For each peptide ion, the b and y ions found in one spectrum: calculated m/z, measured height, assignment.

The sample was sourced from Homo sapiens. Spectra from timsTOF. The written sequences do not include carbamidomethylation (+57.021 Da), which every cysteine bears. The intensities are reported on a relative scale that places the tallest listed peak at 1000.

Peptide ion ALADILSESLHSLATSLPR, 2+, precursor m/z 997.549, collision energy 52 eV
484.277,1000 "b5"
644.373,795 "y6"
1397.738,718 "y13"
597.361,615 "b6"
757.457,615 "y7"
1237.642,590 "b12"
1181.664,479 "y11"
844.489,461 "y8"
573.336,376 "y5"
272.172,350 "y2"
371.193,333 "b4"
1510.822,325 "y14"
981.548,273 "y9"

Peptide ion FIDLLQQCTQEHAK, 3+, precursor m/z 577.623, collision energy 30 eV
376.187,1000 "b3"
621.798,925 "y10++"
713.358,830 "y6"
873.388,809 "y7"
792.396,755 "y13++"
602.355,702 "b5"
735.854,596 "y12++"
1001.447,447 "y8"
1129.505,245 "y9"

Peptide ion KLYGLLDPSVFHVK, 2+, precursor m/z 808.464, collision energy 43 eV
530.309,1000 "y4"
383.240,736 "y3"
813.462,600 "y7"
405.250,584 "b3"
575.355,528 "b5"
803.466,392 "b7"
1041.573,176 "y9"
928.489,152 "y8"

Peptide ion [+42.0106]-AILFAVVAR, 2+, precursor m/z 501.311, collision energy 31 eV
340.223,1000 "b3"
775.482,524 "y7"
515.330,495 "y5"
487.292,476 "b4"
227.139,291 "b2"
662.398,223 "y6"
558.329,194 "b5"

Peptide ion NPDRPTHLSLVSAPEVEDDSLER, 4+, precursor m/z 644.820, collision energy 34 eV
566.299,1000 "b10++"
619.305,676 "y5"
734.332,662 "y6"
659.349,579 "b12++"
615.833,551 "b11++"
594.773,528 "y10++"
962.443,514 "y8"
367.669,468 "y6++"
681.331,468 "b6"
807.915,431 "b15++"
504.278,389 "y4"
818.390,333 "b7"
863.374,329 "y7"
509.757,324 "b9++"
466.241,315 "b8++"
417.246,278 "y3"
1188.538,269 "y10"
1091.485,185 "y9"
743.394,153 "b14++"
948.471,139 "y17++"
1388.728,116 "b13"
1231.612,107 "y22++"
546.246,51 "y9++"

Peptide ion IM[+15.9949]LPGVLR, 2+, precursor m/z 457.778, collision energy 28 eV
654.430,1000 "y6"
541.346,638 "y5"
374.211,328 "b3"
261.127,300 "b2"
801.465,254 "y7"
444.293,238 "y4"

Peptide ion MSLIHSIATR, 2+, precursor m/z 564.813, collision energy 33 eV
547.320,1000 "y5"
445.248,696 "b4"
797.463,667 "y7"
582.307,627 "b5"
460.288,520 "y4"
782.423,441 "b7"
684.379,382 "y6"
910.547,235 "y8"

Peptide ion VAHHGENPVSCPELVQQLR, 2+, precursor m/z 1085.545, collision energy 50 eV
445.231,1000 "b4"
745.338,917 "b7"
941.459,871 "b9"
885.515,847 "y7"
631.295,659 "b6"
544.320,529 "y4"
982.568,518 "y8"
842.390,471 "b8"

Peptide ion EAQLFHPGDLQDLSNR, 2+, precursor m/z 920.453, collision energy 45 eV
845.448,1000 "y7"
726.357,736 "b6"
1017.496,681 "y9"
1114.549,539 "y10"
489.278,494 "y4"
1511.760,450 "y13"
589.298,439 "b5"
995.458,363 "b9"

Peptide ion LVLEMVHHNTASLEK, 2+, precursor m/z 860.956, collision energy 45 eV
648.356,1000 "y6"
822.454,967 "b7"
455.286,762 "b4"
899.458,754 "y8"
586.327,639 "b5"
476.271,606 "y4"
389.239,533 "y3"
1073.556,524 "b9"
959.513,459 "b8"
1395.669,459 "y12"
1135.585,394 "y10"
685.395,385 "b6"
1036.517,377 "y9"
762.399,361 "y7"
547.309,221 "y5"

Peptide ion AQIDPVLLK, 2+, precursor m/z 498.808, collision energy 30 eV
569.402,1000 "y5"
373.281,595 "y3"
260.197,469 "y2"
797.513,446 "y7"
684.429,432 "y6"
313.187,423 "b3"
472.349,306 "y4"
737.419,243 "b7"

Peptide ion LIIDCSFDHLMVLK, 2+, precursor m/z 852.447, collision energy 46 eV
227.175,1000 "b2"
1089.576,810 "y9"
340.259,726 "b3"
359.265,571 "y3"
1249.607,512 "y10"
855.476,488 "y7"
1101.503,274 "b9"
1002.544,262 "y8"
490.306,250 "y4"
740.449,143 "y6"
1364.634,107 "y11"

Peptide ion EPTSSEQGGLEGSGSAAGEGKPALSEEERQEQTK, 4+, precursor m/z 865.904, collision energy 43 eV
759.316,1000 "b7"
1029.509,742 "y19++"
958.471,731 "y17++"
1101.535,677 "y21++"
633.320,667 "y5"
816.337,505 "b8"
772.881,484 "y13++"
1403.592,387 "b15"
1007.453,108 "b22++"

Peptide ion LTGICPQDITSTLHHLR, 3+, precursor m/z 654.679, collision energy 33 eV
432.246,1000 "y7++"
385.245,881 "b4"
562.321,873 "y4"
425.262,848 "y3"
964.532,796 "y8"
709.381,746 "y12++"
789.396,737 "y13++"
545.275,704 "b5"
874.449,678 "y15++"
272.160,568 "b3"
998.498,542 "b9"
596.825,517 "y10++"
1192.643,517 "y10"
924.973,475 "y16++"
1077.616,398 "y9"
1417.755,398 "y12"
776.453,347 "y6"
675.405,322 "y5"
863.485,186 "y7"
894.459,161 "b16++"
660.855,93 "y11++"
770.387,76 "b7"